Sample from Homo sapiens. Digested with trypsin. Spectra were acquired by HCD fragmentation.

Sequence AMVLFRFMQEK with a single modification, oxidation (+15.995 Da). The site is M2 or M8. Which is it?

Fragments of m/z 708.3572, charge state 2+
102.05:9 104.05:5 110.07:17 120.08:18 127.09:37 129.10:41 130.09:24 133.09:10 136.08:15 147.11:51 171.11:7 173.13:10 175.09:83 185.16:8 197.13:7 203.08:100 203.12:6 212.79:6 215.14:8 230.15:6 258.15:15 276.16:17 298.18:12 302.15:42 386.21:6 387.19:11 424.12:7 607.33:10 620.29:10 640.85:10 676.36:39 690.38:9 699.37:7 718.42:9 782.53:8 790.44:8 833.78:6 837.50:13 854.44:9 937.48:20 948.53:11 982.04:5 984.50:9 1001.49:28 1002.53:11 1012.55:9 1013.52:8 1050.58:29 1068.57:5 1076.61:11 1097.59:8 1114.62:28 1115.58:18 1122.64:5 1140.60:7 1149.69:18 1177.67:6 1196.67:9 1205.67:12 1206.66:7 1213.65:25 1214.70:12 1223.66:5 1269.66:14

Fits M8, not M2: b2 at 203.08, b3 at 302.15 and y7 at 1001.49. The modification sits at M8, so the peptide is AMVLFRFM[Oxidation]QEK.

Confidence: 0.90
Ion assignments: 102.05 -> immonium E, 104.05 -> immonium M, 120.08 -> immonium F, 129.10 -> y1-H2O, 130.09 -> y1-NH3, 147.11 -> y1, 175.09 -> a2, 203.08 -> b2, 258.15 -> y2-H2O, 276.16 -> y2, 302.15 -> b3, 386.21 -> y3-H2O, 387.19 -> y3-NH3, 676.36 -> precursor-CH4SO 2+, 1001.49 -> y7, 1050.58 -> y8-CH4SO, 1213.65 -> y9